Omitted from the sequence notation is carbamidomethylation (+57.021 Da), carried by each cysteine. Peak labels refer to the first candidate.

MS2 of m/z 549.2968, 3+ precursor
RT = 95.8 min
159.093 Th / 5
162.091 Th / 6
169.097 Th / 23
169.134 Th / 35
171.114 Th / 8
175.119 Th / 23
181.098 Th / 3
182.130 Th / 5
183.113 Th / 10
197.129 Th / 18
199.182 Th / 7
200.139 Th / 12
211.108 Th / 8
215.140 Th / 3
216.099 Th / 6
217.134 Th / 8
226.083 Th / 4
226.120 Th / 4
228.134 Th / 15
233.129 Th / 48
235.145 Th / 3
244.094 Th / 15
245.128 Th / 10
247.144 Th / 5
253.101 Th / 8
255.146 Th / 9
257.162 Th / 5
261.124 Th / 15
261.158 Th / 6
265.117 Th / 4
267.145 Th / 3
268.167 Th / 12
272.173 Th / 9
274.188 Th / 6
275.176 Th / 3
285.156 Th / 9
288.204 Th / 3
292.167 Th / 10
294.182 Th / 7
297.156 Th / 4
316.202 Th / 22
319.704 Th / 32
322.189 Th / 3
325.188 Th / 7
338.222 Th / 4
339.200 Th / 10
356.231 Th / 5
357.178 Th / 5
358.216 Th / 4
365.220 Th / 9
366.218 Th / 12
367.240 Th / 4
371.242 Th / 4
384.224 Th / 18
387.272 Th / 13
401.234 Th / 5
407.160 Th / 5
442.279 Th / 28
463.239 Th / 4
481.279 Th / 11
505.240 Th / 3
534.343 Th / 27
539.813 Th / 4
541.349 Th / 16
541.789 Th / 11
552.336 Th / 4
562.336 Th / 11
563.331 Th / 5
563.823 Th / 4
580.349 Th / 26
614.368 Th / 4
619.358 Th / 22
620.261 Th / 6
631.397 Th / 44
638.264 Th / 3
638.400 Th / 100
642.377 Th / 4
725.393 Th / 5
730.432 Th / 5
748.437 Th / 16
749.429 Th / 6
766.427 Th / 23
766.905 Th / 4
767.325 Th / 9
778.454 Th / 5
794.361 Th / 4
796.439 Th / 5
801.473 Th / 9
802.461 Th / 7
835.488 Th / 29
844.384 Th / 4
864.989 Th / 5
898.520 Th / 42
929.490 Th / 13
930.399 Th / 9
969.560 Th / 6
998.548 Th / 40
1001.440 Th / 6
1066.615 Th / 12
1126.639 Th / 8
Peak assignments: [(175.12, "y1"), (274.19, "y2"), (387.27, "y3"), (534.34, "y4"), (631.40, "y5"), (316.20, "y5++"), (778.45, "y6"), (835.49, "y7"), (998.55, "y8"), (1126.64, "y9"), (563.82, "y9++"), (766.91, "y12++"), (228.13, "b2"), (357.18, "b3"), (257.16, "y2-NH3"), (614.37, "y5-NH3"), (211.11, "b2-NH3"), (794.36, "b6-NH3"), (200.14, "a2"), (358.22, "internal-PFI"), (407.16, "internal-NEY")]
Ranking: {"INEYKYGFPFIVR": "99%"}
Mods: none | Monoisotopic mass: 1644.8664 Da | Precursor mass error: +1.3 ppm | Intensity explained: 24% | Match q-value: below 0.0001 | Precursor neutral mass: 1644.869 Da

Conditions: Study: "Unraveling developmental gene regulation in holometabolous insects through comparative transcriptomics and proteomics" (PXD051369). Species of origin: Bombyx mori. Developmental time course of the silkworm Bombyx mori covering egg, larval, pupal and adult stages, profiled by paired proteomics and 3' RNA-seq from the same whole-animal samples. Five pooled replicates per timepoint were measured by label-free single-shot proteomics to characterise stage-specific protein dynamics and compare them with transcripts and with Drosophila melanogaster. Recorded for this sample: material: whole animal; time: pupa, day 3 post-pupation; stage: pupa. Digestion protease: trypsin. Fragmentation was carried out by HCD, with Orbitrap Exploris 480 as the instrument.